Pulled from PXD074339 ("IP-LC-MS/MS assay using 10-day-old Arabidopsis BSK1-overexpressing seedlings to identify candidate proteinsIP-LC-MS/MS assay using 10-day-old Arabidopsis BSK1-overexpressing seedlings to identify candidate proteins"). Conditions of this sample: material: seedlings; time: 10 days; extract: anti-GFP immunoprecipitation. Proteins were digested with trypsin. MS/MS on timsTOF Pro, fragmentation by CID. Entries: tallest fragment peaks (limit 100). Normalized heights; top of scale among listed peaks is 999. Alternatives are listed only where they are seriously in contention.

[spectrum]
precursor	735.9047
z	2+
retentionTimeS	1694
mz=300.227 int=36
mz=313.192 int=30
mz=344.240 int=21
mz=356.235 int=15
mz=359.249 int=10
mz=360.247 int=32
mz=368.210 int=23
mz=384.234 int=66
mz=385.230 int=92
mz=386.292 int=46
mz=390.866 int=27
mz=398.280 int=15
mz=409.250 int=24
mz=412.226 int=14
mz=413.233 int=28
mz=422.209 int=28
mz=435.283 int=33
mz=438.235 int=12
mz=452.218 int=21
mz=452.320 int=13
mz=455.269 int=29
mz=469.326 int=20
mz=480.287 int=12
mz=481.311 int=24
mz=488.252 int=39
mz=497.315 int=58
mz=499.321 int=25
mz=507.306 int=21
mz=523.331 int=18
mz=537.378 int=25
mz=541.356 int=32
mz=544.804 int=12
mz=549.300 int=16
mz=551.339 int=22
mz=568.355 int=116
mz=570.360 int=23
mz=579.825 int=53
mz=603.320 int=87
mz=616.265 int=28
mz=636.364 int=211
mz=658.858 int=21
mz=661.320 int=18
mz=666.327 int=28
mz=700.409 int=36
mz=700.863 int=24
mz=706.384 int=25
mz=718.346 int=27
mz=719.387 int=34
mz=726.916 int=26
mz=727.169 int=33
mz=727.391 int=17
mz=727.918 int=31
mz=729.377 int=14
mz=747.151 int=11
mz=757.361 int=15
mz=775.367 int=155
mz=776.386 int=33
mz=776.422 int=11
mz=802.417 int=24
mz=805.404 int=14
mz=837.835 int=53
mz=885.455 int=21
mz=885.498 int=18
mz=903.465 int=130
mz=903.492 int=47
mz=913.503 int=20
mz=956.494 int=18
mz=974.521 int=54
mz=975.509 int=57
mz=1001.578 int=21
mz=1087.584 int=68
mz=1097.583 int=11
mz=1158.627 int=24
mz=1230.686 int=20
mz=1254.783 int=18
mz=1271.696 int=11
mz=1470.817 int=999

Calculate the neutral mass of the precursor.
1469.795 Da. Working: subtract the proton mass 1.00728 from the m/z, then multiply by 2.

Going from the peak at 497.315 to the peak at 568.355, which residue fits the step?
Measured gap 71.040 versus residue mass 71.037: a match to alanine (A).

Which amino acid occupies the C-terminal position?
R = arginine.

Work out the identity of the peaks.
ion	m/z
y3	359.249
y5	603.320
y6	718.346
y7	775.367
y8	903.465
y10	1087.584
y11	1158.627
y12 2+	636.364
b3	313.192
b4	384.234
b5	497.315
b6	568.355
y7-H2O	757.361
y8-H2O	885.455
y9-H2O	956.494
b5-NH3	480.287
a4	356.235
parent-NH3 2+	727.391
parent	1470.817

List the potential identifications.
{"AQLALAKGDEDLAR": "99%"}

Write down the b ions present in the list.
b3, b4, b5 and b6.

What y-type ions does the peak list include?
y3, y5, y6, y7, y8, y10, y11 and y12.

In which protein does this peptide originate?
Membrane-associated protein VIPP1, chloroplastic (VIPP1, O80796), residues 146 to 159 (not unique: other genes encoding it, 6).